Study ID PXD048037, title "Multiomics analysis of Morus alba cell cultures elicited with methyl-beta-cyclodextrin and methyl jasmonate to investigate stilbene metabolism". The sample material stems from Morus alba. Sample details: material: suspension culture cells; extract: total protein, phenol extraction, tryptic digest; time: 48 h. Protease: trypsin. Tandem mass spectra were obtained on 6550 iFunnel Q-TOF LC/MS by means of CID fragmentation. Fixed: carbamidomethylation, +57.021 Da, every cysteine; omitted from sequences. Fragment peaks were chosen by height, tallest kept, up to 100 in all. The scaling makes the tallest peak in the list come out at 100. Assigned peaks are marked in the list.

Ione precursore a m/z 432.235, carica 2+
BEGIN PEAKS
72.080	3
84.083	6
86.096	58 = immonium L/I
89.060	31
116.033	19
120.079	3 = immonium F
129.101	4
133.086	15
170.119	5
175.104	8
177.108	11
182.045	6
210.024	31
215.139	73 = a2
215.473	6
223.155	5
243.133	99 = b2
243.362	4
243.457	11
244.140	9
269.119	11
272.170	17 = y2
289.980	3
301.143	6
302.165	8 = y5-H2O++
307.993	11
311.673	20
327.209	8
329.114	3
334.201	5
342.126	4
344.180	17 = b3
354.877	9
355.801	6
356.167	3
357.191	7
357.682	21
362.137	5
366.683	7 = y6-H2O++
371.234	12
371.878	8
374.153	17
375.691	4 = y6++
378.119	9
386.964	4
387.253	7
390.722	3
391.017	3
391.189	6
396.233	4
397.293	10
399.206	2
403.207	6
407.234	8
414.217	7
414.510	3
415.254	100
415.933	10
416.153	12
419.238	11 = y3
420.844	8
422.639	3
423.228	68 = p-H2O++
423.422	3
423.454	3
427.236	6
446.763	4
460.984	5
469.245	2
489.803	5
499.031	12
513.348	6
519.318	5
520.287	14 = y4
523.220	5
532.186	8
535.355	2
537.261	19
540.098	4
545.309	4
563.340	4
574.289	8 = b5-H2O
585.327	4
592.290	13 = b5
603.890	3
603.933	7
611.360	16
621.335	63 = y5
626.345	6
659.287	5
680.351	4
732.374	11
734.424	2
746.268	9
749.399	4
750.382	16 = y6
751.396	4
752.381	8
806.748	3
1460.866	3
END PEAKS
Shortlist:
1. LETTFPR (95%)
Share of listed intensity explained: 40% | Backbone bonds with an ion: 5 of 6 | Source protein: Sulfite reductase [ferredoxin], chloroplastic (L484_015306, W9RR24) | Residues: 331-337 | Precursor neutral mass: 862.455 Da